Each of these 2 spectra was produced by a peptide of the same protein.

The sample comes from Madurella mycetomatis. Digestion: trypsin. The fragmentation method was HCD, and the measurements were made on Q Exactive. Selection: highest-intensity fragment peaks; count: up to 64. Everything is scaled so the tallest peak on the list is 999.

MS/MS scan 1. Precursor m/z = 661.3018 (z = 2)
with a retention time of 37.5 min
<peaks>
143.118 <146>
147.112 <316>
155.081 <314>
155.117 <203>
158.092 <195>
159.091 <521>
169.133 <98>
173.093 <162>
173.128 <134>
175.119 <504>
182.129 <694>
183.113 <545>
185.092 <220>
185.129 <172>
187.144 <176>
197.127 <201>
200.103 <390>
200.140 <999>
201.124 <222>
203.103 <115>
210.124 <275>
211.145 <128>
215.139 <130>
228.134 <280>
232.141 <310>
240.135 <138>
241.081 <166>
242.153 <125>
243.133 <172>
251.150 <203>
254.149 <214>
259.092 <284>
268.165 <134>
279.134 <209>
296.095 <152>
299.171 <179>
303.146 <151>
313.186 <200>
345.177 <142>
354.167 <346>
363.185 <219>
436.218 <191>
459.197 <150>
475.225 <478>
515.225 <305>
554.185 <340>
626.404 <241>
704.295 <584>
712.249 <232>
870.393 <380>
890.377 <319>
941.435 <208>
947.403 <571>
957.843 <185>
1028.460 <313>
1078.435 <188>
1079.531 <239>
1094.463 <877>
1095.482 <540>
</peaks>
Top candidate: QVFGWNDNEGR
Reliability: very high, 99%
Interpreted peaks:
175.119: y1 +R
232.141: y2 +G
475.225: y4 +NE
704.295: y6 +ND
890.377: y7 +W
947.403: y8 +G
1094.463: y9 +F
228.134: b2 +QV
158.092: y1-NH3
210.124: b2-H2O
200.140: a2
159.091: imm(W)

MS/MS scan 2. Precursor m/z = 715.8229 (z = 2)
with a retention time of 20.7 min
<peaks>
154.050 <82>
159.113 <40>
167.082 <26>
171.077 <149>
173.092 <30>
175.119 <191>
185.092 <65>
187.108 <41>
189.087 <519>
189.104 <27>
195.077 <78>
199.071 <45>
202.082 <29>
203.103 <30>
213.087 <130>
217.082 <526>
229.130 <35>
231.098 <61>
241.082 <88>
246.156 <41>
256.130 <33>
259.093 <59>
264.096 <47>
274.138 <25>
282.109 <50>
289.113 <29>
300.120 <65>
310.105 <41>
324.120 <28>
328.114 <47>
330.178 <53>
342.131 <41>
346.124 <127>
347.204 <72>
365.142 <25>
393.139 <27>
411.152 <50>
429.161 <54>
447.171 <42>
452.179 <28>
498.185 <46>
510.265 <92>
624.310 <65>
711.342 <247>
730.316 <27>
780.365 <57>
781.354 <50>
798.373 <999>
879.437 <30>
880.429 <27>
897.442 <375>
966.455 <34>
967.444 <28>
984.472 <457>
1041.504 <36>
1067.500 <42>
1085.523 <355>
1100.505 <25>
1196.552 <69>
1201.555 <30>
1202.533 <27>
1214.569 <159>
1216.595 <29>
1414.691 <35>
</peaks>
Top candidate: SEETSVSSNYTAR
Reliability: very high, 99%
Interpreted peaks:
175.119: y1 +R
246.156: y2 +A
347.204: y3 +T
510.265: y4 +Y
624.310: y5 +N
711.342: y6 +S
798.373: y7 +S
897.442: y8 +V
984.472: y9 +S
1085.523: y10 +T
1214.569: y11 +E
217.082: b2 +SE
346.124: b3 +E
447.171: b4 +T
229.130: y2-NH3
330.178: y3-NH3
780.365: y7-H2O
781.354: y7-NH3
879.437: y8-H2O
966.455: y9-H2O
967.444: y9-NH3
1196.552: y11-H2O
199.071: b2-H2O
328.114: b3-H2O
429.161: b4-H2O
189.087: a2
159.113: int(SV-CO)
173.092: int(TA)
187.108: int(SV)
202.082: int(SN)
203.103: int(ET-CO)
213.087: int(ET-H2O)
231.098: int(ET)
241.082: int(EE-H2O)
256.130: int(SVS-H2O)
259.093: int(EE)
274.138: int(SVS)
289.113: int(SSN)
452.179: int(SSNY)

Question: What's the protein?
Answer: Importin subunit beta-5 (MMYC01_201569, A0A175WBV6).

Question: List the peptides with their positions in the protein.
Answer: SEETSVSSNYTAR (391-403), QVFGWNDNEGR (725-735).

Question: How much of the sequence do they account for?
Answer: The sequence coverage is 24 of 1026 residues, equal to 2%.